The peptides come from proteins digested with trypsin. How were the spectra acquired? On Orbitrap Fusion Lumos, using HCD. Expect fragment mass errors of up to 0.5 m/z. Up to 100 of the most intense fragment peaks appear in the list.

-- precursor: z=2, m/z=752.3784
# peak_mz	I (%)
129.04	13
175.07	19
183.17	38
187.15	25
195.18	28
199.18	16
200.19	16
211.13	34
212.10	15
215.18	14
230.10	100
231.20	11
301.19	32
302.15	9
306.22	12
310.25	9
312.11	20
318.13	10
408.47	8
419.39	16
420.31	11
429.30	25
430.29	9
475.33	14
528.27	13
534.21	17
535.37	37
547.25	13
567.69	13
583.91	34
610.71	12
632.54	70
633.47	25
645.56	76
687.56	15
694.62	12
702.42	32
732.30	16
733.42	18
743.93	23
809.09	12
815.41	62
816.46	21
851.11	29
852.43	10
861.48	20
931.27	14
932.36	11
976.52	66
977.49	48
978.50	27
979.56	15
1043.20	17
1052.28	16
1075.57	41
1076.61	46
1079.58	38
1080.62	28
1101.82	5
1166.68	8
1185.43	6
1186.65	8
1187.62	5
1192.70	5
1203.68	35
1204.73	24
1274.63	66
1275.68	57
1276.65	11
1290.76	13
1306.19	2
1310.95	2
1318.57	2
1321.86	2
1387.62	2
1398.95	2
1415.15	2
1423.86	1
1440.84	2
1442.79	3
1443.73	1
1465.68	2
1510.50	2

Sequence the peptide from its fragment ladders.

With m/z 752.3784 and charge 2+, the precursor has a neutral mass of 1502.742 Da.

Start at 19.018 (water plus a proton) and follow the y series from the C-terminus:
y1 175.07: +156.05 = R
y2 306.22: +131.15 = M
y3 419.39: +113.17 = L/I
y4 534.21: +114.82 = D
y6 732.30: +198.09 = maybe P + T, or V + V; order not shown
y7 861.48: +129.18 = E
y8 976.52: +115.04 = D
y9 1075.57: +99.05 = V
y10 1203.68: +128.11 = K/Q
y11 1274.63: +70.95 = A
Taking the last y ion from MH+ leaves 229.12 = maybe D + N, or K/Q + T; order not shown

The b series goes from the N-terminus, and its starting value is a proton (1.007):
b2 230.10: +229.09 = maybe D + N, or K/Q + T; order not shown
b3 301.19: +71.09 = A
b4 429.30: +128.11 = K/Q
b5 528.27: +98.97 = V

Result: [229.09]A(K/Q)VDE[198.09]DLMR, incomplete where a mass is shown. Any L could be I.

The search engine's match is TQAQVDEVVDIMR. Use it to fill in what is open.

Gap 229.09 -> TQ (229.106)
Gap 198.09 -> VV (198.137)
The peptide's calculated mass is 1502.740 Da.

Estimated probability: 99%
Fragment annotation: y1 175.07, b2 230.10, b3 301.19, y2 306.22, y3 419.39, b4 429.30, b4 M+1 430.29, b5 528.27, y4 534.21, y6 732.30, y7 861.48, y8 976.52, y8 M+1 977.49, y9 1075.57, y10-NH3 1186.65, y10-NH3 M+1 1187.62, y10 1203.68, y10 M+1 1204.73, y11 1274.63, y11 M+1 1275.68